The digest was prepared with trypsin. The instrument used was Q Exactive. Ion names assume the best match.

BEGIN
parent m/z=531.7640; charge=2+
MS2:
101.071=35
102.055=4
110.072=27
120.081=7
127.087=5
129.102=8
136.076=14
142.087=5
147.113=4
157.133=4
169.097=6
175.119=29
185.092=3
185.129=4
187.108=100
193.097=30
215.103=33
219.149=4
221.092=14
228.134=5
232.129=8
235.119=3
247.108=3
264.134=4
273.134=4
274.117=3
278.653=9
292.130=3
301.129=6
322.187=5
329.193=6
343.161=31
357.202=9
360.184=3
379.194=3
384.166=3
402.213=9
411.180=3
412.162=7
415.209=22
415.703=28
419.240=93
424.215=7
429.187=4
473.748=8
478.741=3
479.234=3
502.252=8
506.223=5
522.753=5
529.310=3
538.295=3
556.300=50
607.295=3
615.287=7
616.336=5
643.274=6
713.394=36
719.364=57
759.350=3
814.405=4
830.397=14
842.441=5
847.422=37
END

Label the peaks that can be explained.
imm(E) = 102.055, imm(Y) = 136.076, y1 = 175.119, a2 = 193.097, b2 = 221.092, y3 = 329.193, y7^2 = 357.202, y5 = 529.310, y6 = 616.336, y7 = 713.394, y8 = 842.441

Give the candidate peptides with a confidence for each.
GYEPSSLGPR, probable, 90%
Apparently also in the isolation window: DVQYHPFR, charge 2, m/z 531.26; its peaks: b2 = 215.103, y2 = 322.187, b3 = 343.161, y3 = 419.240, b4 = 506.223, y4 = 556.300, y5 = 719.364, y6 = 847.422